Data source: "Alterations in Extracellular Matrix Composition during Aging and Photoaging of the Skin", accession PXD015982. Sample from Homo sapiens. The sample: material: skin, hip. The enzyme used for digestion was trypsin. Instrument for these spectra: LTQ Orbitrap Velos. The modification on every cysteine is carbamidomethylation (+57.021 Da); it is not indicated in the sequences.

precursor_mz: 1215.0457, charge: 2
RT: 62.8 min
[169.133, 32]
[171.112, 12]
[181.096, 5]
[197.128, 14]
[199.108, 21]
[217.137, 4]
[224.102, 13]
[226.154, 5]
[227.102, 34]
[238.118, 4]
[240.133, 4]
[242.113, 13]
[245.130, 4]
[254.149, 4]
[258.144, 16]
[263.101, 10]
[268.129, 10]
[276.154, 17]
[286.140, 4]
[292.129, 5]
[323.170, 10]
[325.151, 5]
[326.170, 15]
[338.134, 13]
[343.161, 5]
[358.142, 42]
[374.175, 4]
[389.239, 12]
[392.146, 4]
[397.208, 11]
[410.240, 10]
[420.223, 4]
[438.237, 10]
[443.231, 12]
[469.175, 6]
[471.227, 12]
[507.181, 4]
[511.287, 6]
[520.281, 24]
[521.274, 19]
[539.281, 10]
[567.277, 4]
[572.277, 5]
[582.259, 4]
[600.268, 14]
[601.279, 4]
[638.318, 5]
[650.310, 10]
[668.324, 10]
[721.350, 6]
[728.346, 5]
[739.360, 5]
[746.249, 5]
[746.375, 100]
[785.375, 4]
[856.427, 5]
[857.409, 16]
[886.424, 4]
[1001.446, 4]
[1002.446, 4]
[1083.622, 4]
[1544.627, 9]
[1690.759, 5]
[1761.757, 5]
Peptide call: TPSGPVEAFDFDEYQPEMLEK (99%)
PTMs: none | Monoisotopic mass: 2428.0781 Da | Mass error: -0.5 ppm | Matched intensity: 83% | Backbone bonds with an ion: 12 of 20 | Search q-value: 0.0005 | Organism: Homo sapiens | Neutral mass: 2428.077 Da | Peptide ends: one end was not made by the enzyme
Peak annotations:
276.154	y2
389.239	y3
520.281	y4
746.375	y6
1761.757	y14
199.108	b2
286.140	b3
343.161	b4
539.281	b6
668.324	b7
739.360	b8
886.424	b9
1001.446	b10
856.427	y7-H2O
857.409	y7-NH3
181.096	b2-H2O
268.129	b3-H2O
325.151	b4-H2O
521.274	b6-H2O
650.310	b7-H2O
721.350	b8-H2O
171.112	a2
258.144	a3
511.287	a6
169.133	int. PV-CO
197.128	int. PV
217.137	int. ML-CO
224.102	int. PSG-H2O
227.102	int. PE
242.113	int. PSG
245.130	int. ML
254.149	int. GPV
263.101	int. FD
292.129	int. YQ
326.170	int. PVE
358.142	int. PEM
374.175	int. EML
392.146	int. FDE
397.208	int. PVEA
438.237	int. PSGPV
471.227	int. PEML
567.277	int. PSGPVE
600.268	int. PEMLE
1002.446	b10+i